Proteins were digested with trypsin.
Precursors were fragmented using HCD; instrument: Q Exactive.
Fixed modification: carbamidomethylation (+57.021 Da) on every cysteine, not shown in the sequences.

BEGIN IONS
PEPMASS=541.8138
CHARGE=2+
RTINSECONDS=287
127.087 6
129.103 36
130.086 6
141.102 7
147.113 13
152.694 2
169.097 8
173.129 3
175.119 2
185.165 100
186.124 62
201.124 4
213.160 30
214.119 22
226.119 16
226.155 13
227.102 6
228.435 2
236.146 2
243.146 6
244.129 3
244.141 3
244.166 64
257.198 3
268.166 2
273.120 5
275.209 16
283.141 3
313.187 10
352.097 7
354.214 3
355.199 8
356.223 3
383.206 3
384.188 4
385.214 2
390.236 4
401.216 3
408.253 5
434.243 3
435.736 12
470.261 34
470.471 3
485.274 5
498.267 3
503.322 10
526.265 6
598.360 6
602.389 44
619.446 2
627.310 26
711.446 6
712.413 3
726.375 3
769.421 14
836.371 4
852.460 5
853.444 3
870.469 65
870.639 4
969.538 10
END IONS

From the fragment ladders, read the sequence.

The neutral mass is 1081.613 Da for the 2+ precursor at m/z 541.8138.

The y series goes from the C-terminus, and its starting value is water plus a proton (19.018):
y1 147.113: +128.095 = K
y2 244.166: +97.053 = P
y4 470.261: +226.095 = a gap consistent with E + P
y5 598.360: +128.099 = K
y7 769.421: +171.061 = a gap consistent with G + N
y8 870.469: +101.048 = T
y9 969.538: +99.069 = V
How far from the last y ion to MH+? 113.08 = L/I

b series read N-terminus first; origin at a proton (1.007):
b2 213.160: +212.153 = a gap consistent with L/I + V
b? 485.274: +272.114 = an unread stretch

Together the steps give LVT[171.061 Da]K[226.095 Da]PK, with each open stretch written as its mass. L stands for leucine or isoleucine, which have the same mass.

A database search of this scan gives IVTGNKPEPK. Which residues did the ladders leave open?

171.061 = GN (calculated 171.064)
226.095 = PE (calculated 226.095)
Its calculated mass is 1081.613 Da, and the precursor gives 1081.613.

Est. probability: 99%
Fragment assignments: 147.113: y1 | 244.166: y2 | 470.261: y4 | 598.360: y5 | 769.421: y7 | 385.214: y7++ | 870.469: y8 | 435.736: y8++ | 969.538: y9 | 213.160: b2 | 485.274: b5 | 129.103: y1-H2O | 130.086: y1-NH3 | 226.155: y2-H2O | 355.199: y3-H2O | 852.460: y8-H2O | 853.444: y8-NH3 | 185.165: a2 | 173.129: int(VT-CO) | 201.124: int(VT) | 227.102: int(PE) | 243.146: int(NK) | 273.120: int(TGN) | 401.216: int(TGNK)